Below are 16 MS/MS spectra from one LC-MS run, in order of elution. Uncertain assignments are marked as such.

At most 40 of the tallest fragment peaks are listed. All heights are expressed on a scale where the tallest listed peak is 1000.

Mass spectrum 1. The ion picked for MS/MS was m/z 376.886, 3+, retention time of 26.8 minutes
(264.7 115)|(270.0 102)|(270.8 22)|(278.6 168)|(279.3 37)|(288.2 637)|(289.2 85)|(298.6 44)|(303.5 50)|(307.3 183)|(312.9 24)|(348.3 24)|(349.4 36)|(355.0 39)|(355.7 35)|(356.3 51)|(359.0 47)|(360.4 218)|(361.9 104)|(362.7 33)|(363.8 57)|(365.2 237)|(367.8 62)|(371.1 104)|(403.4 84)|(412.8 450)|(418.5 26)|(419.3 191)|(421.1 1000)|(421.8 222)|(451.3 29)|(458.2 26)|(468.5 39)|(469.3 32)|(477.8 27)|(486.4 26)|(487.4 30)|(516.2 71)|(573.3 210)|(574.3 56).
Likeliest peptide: (tmtpro)-NHGLDLR
Assignment confidence: near certain, 99%
Could also be: n/a
Matched intensity: 51%; Taxon: Homo sapiens
Peak labels: 288.2 -> y2 | 403.4 -> y3 | 516.2 -> y4 | 573.3 -> y5 | 419.3 -> b1 | 307.3 -> b3(2+) | 421.1 -> b5(2+) | 477.8 -> b6(2+) | 371.1 -> prec-H2O(3+) | 574.3 -> y5 M+1

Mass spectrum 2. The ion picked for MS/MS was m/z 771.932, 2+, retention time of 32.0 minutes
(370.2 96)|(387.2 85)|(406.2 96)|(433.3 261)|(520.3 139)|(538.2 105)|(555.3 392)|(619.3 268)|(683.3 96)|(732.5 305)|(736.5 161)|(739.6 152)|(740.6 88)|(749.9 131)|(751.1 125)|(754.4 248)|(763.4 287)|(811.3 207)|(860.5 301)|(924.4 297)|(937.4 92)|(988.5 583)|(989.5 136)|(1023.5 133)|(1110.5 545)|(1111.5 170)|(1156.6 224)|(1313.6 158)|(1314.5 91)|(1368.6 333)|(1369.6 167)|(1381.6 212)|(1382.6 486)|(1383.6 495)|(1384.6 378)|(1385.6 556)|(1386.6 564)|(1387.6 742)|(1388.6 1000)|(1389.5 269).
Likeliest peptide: (tmtpro)-QSVIQQPAPDR
Assignment confidence: near certain, 99%
Could also be: n/a
Matched intensity: 44%; Taxon: Homo sapiens
Peak labels: 387.2 -> y3 | 555.3 -> y5 | 683.3 -> y6 | 811.3 -> y7 | 406.2 -> y7(2+) | 924.4 -> y8 | 1023.5 -> y9 | 1110.5 -> y10 | 433.3 -> b1 | 520.3 -> b2 | 619.3 -> b3 | 732.5 -> b4 | 860.5 -> b5 | 988.5 -> b6 | 1156.6 -> b8 | 1368.6 -> b10 | 370.2 -> y3-NH3 | 538.2 -> y5-NH3 | 989.5 -> b6 M+1 | 1111.5 -> y10 M+1 | 1369.6 -> b10 M+1

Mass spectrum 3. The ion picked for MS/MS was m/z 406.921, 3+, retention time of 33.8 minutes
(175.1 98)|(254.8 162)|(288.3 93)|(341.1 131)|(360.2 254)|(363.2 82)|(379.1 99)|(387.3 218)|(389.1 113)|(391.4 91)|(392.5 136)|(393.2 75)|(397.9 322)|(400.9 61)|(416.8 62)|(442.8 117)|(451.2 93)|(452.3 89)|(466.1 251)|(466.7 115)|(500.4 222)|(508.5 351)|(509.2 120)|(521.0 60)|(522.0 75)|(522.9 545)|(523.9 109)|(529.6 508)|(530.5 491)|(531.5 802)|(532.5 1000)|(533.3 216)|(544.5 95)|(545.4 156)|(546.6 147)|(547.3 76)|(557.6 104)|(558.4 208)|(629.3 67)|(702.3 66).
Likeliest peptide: (tmtpro)-REELVLR
Assignment confidence: near certain, 99%
Could also be: n/a
Matched intensity: 22%; Taxon: Homo sapiens
Peak labels: 175.1 -> y1 | 288.3 -> y2 | 387.3 -> y3 | 500.4 -> y4 | 629.3 -> y5 | 360.2 -> b3(2+) | 416.8 -> b4(2+) | 466.7 -> b5(2+) | 522.9 -> b6(2+) | 702.3 -> b3-NH3 | 400.9 -> prec-H2O(3+)

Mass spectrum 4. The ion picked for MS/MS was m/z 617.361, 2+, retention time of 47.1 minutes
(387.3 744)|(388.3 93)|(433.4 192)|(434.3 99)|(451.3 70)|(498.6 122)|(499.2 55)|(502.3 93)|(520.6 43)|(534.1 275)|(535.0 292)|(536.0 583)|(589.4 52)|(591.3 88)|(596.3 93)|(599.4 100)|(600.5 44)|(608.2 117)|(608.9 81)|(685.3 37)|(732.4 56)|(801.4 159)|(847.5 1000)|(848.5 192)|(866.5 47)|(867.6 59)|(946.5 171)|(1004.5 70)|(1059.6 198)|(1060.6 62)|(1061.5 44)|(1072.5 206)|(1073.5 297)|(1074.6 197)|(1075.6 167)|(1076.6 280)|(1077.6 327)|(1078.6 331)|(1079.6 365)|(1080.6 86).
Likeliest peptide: (tmtpro)-QGELDVLR
Assignment confidence: near certain, 99%
Could also be: n/a
Matched intensity: 42%; Taxon: Homo sapiens
Peak labels: 387.3 -> y3 | 502.3 -> y4 | 801.4 -> y7 | 433.4 -> b1 | 732.4 -> b4 | 847.5 -> b5 | 946.5 -> b6 | 1059.6 -> b7 | 591.3 -> a3 | 608.2 -> prec-H2O(2+) | 388.3 -> y3 M+1 | 848.5 -> b5 M+1 | 1060.6 -> b7 M+1

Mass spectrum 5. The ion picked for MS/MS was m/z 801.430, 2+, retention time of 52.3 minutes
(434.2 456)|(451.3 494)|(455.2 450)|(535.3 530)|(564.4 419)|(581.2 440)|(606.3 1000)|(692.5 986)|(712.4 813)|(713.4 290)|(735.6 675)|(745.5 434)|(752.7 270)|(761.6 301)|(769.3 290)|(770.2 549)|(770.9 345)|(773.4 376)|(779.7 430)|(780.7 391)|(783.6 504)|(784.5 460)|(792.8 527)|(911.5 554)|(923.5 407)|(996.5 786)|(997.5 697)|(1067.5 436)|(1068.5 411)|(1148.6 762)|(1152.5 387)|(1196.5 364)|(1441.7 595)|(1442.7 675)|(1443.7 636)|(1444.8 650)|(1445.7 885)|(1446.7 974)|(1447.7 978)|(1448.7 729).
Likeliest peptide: (tmtpro)-TEAPGYYEVIR
Assignment confidence: very likely, 90%
Could also be: n/a
Matched intensity: 18%; Taxon: Homo sapiens
Peak labels: 996.5 -> y8 | 1067.5 -> y9 | 1196.5 -> y10 | 535.3 -> b2 | 606.3 -> b3 | 923.5 -> b6 | 792.8 -> prec-H2O(2+)

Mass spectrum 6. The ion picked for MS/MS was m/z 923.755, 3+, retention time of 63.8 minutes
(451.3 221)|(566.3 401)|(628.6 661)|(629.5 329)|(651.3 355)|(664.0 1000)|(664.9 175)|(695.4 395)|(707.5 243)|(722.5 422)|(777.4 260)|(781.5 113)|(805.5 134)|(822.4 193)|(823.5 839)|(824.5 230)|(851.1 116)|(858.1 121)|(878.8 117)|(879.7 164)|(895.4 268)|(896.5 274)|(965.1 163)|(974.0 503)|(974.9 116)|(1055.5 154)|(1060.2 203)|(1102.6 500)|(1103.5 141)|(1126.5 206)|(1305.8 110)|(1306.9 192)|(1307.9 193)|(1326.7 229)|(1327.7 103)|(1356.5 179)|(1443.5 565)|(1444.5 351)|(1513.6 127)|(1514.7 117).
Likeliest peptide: (tmtpro)-EGC(cam)PFC(cam)ADDSPC(cam)FVQEDK(tmtpro)
Assignment confidence: near certain, 99%
Could also be: n/a
Matched intensity: 72%; Taxon: Homo sapiens
Peak labels: 451.3 -> y1 | 566.3 -> y2 | 695.4 -> y3 | 823.5 -> y4 | 1326.7 -> y8 | 664.0 -> y8(2+) | 707.5 -> y9(2+) | 822.4 -> y11(2+) | 858.1 -> y12(2+) | 1060.2 -> y15(2+) | 651.3 -> b3 | 895.4 -> b5 | 1055.5 -> b6 | 1126.5 -> b7 | 1356.5 -> b9 | 1443.5 -> b10 | 722.5 -> b10(2+) | 851.1 -> b12(2+) | 974.0 -> b14(2+) | 1102.6 -> b16(2+) | 805.5 -> y4-H2O | 965.1 -> b14-H2O(2+) | 824.5 -> y4 M+1 | 1327.7 -> y8 M+1 | 1444.5 -> b10 M+1

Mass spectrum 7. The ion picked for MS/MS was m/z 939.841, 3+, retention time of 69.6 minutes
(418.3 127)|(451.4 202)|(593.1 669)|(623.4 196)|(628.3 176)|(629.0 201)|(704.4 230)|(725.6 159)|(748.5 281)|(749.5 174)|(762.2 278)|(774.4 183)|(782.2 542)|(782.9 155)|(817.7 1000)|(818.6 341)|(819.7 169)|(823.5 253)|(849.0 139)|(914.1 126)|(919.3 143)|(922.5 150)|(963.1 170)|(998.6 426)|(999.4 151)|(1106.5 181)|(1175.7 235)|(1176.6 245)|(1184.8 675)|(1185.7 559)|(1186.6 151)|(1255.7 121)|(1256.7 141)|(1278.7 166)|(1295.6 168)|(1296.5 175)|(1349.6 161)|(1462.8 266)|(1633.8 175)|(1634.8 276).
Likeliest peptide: (tmtpro)-GSSEESLGEDPGLAPEPLPTVK(tmtpro)
Assignment confidence: very likely, 90%
Could also be: n/a
Matched intensity: 52%; Taxon: Homo sapiens
Peak labels: 451.4 -> y1 | 748.5 -> y4 | 1184.8 -> y8 | 593.1 -> y8(2+) | 1255.7 -> y9 | 628.3 -> y9(2+) | 762.2 -> y12(2+) | 1295.6 -> b10 | 725.6 -> b12(2+) | 782.2 -> b13(2+) | 1633.8 -> b14 | 817.7 -> b14(2+) | 704.4 -> y11-H2O(2+) | 749.5 -> y4 M+1 | 1185.7 -> y8 M+1

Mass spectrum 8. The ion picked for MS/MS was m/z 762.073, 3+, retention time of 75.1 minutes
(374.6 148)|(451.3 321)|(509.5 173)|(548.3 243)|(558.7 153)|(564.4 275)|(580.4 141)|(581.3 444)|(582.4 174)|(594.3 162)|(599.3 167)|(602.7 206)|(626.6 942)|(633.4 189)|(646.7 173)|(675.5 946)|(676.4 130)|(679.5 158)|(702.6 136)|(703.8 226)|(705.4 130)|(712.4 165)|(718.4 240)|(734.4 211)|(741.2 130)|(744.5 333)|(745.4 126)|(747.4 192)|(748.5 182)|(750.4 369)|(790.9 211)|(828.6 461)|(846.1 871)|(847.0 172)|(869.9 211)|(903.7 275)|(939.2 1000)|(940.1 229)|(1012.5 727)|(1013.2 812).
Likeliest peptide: (tmtpro)-LEDEILVMDDQNNK(tmtpro)
Assignment confidence: very likely, 90%
Could also be: n/a
Matched intensity: 10%; Taxon: Homo sapiens
Peak labels: 451.3 -> y1 | 679.5 -> y3 | 747.4 -> y10(2+) | 869.9 -> y12(2+) | 558.7 -> b7(2+) | 548.3 -> y2-NH3

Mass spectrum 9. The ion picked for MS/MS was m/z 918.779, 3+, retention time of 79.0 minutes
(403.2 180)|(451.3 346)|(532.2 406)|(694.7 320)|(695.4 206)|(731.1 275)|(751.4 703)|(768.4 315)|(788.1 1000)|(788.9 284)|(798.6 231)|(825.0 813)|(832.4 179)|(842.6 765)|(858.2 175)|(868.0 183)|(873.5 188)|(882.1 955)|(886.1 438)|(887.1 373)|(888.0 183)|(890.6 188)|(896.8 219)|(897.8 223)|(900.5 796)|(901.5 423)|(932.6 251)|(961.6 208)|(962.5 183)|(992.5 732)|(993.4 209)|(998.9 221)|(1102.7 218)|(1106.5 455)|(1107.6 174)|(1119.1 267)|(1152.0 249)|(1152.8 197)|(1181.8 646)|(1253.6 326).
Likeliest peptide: (tmtpro)-HIFTEPDEDLFNPDYVEVDR
Assignment confidence: very likely, 90%
Could also be: n/a
Matched intensity: 33%; Taxon: Homo sapiens
Peak labels: 992.5 -> y8 | 1106.5 -> y9 | 1253.6 -> y10 | 932.6 -> b5 | 751.4 -> b10(2+) | 825.0 -> b11(2+) | 882.1 -> b12(2+) | 1119.1 -> b16(2+) | 993.4 -> y8 M+1 | 1107.6 -> y9 M+1

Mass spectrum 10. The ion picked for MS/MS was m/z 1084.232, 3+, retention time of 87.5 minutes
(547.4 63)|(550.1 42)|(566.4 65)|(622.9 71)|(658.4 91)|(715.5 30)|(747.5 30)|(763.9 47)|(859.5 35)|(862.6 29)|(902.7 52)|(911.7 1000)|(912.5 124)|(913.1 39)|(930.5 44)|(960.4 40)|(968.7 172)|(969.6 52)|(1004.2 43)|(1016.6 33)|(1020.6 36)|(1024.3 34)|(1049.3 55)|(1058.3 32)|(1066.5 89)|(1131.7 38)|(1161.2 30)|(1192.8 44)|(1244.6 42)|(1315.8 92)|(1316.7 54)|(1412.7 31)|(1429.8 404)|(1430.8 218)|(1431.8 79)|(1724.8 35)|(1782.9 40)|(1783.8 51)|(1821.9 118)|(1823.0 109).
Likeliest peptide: (tmtpro)-ELPSQASGGLANPPPVNLEDSLDEDLIR
Assignment confidence: very likely, 90%
Could also be: n/a
Matched intensity: 73%; Taxon: Homo sapiens
Peak labels: 960.4 -> y8 | 1724.8 -> y15 | 1821.9 -> y16 | 911.7 -> y16(2+) | 968.7 -> y17(2+) | 1004.2 -> y18(2+) | 1161.2 -> y22(2+) | 547.4 -> b2 | 859.5 -> b5 | 930.5 -> b6 | 1131.7 -> b9 | 1244.6 -> b10 | 1315.8 -> b11 | 658.4 -> b11(2+) | 1429.8 -> b12 | 763.9 -> b13(2+) | 1024.3 -> b18(2+) | 1412.7 -> b12-NH3 | 1316.7 -> b11 M+1 | 1430.8 -> b12 M+1 | 1823.0 -> y16 M+1

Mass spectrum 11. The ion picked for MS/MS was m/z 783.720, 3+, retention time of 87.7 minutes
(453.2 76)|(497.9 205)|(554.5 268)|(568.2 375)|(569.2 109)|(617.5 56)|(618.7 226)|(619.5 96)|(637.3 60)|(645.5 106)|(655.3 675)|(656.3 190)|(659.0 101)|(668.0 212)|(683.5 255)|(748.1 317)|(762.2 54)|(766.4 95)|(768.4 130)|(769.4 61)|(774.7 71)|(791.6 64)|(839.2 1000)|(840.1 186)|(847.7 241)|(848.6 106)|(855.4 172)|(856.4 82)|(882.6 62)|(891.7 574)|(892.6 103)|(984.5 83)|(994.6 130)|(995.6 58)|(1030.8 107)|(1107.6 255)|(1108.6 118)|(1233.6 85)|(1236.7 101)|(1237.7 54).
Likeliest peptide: (tmtpro)-EALTQFIEEESLSDYDR
Assignment confidence: near certain, 99%
Could also be: n/a
Matched intensity: 76%; Taxon: Homo sapiens
Peak labels: 453.2 -> y3 | 568.2 -> y4 | 655.3 -> y5 | 768.4 -> y6 | 855.4 -> y7 | 984.5 -> y8 | 994.6 -> b6 | 497.9 -> b6(2+) | 1107.6 -> b7 | 554.5 -> b7(2+) | 1236.7 -> b8 | 683.5 -> b9(2+) | 748.1 -> b10(2+) | 791.6 -> b11(2+) | 891.7 -> b13(2+) | 1030.8 -> b15(2+) | 637.3 -> y5-H2O | 839.2 -> b12-H2O(2+) | 882.6 -> b13-H2O(2+) | 569.2 -> y4 M+1 | 656.3 -> y5 M+1 | 769.4 -> y6 M+1 | 856.4 -> y7 M+1 | 995.6 -> b6 M+1 | 1108.6 -> b7 M+1 | 1237.7 -> b8 M+1

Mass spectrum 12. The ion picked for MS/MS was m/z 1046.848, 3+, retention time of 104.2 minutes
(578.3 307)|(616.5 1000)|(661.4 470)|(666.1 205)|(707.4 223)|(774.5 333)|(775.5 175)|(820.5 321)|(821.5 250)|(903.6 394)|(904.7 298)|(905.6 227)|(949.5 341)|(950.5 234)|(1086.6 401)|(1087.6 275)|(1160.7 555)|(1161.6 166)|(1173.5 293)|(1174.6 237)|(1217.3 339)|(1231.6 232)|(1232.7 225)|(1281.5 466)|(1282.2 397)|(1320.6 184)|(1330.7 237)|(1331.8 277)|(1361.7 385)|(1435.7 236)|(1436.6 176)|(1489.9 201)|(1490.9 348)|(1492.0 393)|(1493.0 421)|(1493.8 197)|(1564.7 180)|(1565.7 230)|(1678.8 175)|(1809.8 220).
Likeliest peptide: (tmtpro)-IGGELEEQAVMLEDFSHELESTQSR
Assignment confidence: near certain, 99%
Could also be: n/a
Matched intensity: 64%; Taxon: Homo sapiens
Peak labels: 578.3 -> y5 | 707.4 -> y6 | 820.5 -> y7 | 949.5 -> y8 | 1086.6 -> y9 | 1173.5 -> y10 | 1320.6 -> y11 | 1435.7 -> y12 | 1564.7 -> y13 | 661.4 -> b4 | 774.5 -> b5 | 903.6 -> b6 | 1160.7 -> b8 | 1231.6 -> b9 | 616.5 -> b9(2+) | 1330.7 -> b10 | 666.1 -> b10(2+) | 1281.5 -> b20(2+) | 775.5 -> b5 M+1 | 950.5 -> y8 M+1 | 1087.6 -> y9 M+1 | 1161.6 -> b8 M+1 | 1174.6 -> y10 M+1 | 1232.7 -> b9 M+1 | 1436.6 -> y12 M+1

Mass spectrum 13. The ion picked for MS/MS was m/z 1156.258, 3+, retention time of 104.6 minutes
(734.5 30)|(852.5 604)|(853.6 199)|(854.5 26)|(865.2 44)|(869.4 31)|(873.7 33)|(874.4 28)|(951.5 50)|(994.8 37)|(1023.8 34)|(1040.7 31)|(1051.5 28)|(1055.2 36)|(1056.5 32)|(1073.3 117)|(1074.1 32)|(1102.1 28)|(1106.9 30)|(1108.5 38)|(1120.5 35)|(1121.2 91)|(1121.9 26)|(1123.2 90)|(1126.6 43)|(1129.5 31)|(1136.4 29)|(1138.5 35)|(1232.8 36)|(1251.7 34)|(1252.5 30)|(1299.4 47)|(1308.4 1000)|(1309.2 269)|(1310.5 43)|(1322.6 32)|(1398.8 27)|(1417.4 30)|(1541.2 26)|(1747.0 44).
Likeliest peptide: (tmtpro)-LQEQEEEELQSVLEGVADGQVPPSAIDPR
Assignment confidence: very likely, 90%
Could also be: n/a
Matched intensity: 61%; Taxon: Homo sapiens
Peak labels: 852.5 -> y8 | 951.5 -> y9 | 1251.7 -> y12 | 1322.6 -> y13 | 1747.0 -> b12 | 1023.8 -> b15(2+) | 1073.3 -> b16(2+) | 1308.4 -> b21(2+) | 853.6 -> y8 M+1

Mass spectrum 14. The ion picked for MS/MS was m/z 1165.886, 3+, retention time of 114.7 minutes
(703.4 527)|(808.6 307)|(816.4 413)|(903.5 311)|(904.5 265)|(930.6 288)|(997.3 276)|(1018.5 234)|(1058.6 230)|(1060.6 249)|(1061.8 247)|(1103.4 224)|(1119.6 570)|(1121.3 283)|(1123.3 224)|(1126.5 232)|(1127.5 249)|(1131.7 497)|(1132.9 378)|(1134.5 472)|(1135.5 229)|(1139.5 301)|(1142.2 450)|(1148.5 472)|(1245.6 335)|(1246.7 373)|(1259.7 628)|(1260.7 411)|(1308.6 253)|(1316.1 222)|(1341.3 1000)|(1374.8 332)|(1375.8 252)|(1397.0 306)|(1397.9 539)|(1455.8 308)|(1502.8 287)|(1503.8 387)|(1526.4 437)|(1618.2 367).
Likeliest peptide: (tmtpro)-IDQIEDLQDQLEDMMEDANEIQEALSR
Assignment confidence: very likely, 90%
Could also be: n/a
Matched intensity: 40%; Taxon: Homo sapiens
Peak labels: 703.4 -> y6 | 816.4 -> y7 | 1245.6 -> y11 | 997.3 -> y17(2+) | 903.5 -> b5 | 1018.5 -> b6 | 1131.7 -> b7 | 1259.7 -> b8 | 1502.8 -> b10 | 930.6 -> b13(2+) | 1126.5 -> b16(2+) | 1397.0 -> b21(2+) | 1618.2 -> b25(2+) | 1061.8 -> b15(2+) or y18(2+) | 1374.8 -> b9 or y12 | 1260.7 -> b8 M+1

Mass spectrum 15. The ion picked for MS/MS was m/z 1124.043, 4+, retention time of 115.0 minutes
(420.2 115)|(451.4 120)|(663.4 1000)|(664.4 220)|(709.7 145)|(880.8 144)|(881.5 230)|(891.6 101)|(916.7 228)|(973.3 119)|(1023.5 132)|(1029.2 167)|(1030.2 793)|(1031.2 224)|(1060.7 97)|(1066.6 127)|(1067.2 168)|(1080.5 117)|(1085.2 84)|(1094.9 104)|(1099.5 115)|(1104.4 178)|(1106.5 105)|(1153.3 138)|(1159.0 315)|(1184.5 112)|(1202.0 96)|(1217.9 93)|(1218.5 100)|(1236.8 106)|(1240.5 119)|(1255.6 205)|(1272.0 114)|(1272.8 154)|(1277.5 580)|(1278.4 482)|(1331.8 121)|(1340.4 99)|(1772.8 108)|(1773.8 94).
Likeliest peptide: (tmtpro)-DPPPFEGMEIDEVANINDM(ox)DEYIELLYEDIPDK(tmtpro)
Assignment confidence: toss-up, 55%
Could also be: n/a
Peak labels: 451.4 -> y1 | 663.4 -> y3 | 891.6 -> y5 | 1331.8 -> y19(2+) | 420.2 -> b1 | 916.7 -> b14(2+) | 1030.2 -> b16(2+) | 1340.4 -> b21(2+) | 1217.9 -> y17(2+) or b19(2+) | 664.4 -> y3 M+1

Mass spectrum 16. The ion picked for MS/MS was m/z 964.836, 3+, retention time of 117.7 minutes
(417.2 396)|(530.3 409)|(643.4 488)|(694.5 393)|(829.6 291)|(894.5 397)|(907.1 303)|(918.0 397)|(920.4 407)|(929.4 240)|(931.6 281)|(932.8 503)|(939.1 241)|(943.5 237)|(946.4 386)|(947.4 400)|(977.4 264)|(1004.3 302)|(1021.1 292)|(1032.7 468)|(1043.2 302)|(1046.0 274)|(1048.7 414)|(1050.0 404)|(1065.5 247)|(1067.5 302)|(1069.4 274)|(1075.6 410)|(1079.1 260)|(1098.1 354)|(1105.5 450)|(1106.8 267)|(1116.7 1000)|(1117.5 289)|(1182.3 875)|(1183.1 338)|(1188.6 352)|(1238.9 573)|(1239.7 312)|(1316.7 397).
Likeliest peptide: (tmtpro)-EVQDGIELQAGDEVEFSVILNQR
Assignment confidence: very likely, 90%
Could also be: n/a
Matched intensity: 45%; Taxon: Homo sapiens
Peak labels: 417.2 -> y3 | 530.3 -> y4 | 643.4 -> y5 | 829.6 -> y7 | 1105.5 -> y9 | 1116.7 -> y20(2+) | 946.4 -> b6 | 1075.6 -> b7 | 1188.6 -> b8 | 1316.7 -> b9 | 894.5 -> b14(2+) | 1032.7 -> b16(2+) | 1182.3 -> b19(2+) | 1238.9 -> b20(2+)

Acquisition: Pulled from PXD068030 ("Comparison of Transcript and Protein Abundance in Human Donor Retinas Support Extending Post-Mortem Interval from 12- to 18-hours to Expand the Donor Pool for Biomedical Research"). Biological source: Homo sapiens. The study tested whether extending the post-mortem interval from 12 to 18 hours changes transcript and protein abundance in human donor retinas. Paired eyes from 7 donors were used: the right eye retina was preserved at 12 hours and the left eye at 18 hours. Proteins were measured by TMTpro 16-plex quantitative proteomics, with all samples in one multiplex split into high-pH fractions. The sample: material: retina (macular punch inferior to fovea); mixed in multiplex: post-mortem interval 12 h and 18 h, 7 donors; fraction: high pH fraction 20% acetonitrile. Protein digestion was performed with trypsin. Note that the data were acquired on Orbitrap Eclipse with CID fragmentation. Low-resolution MS/MS; allow 0.5 m/z on fragment masses.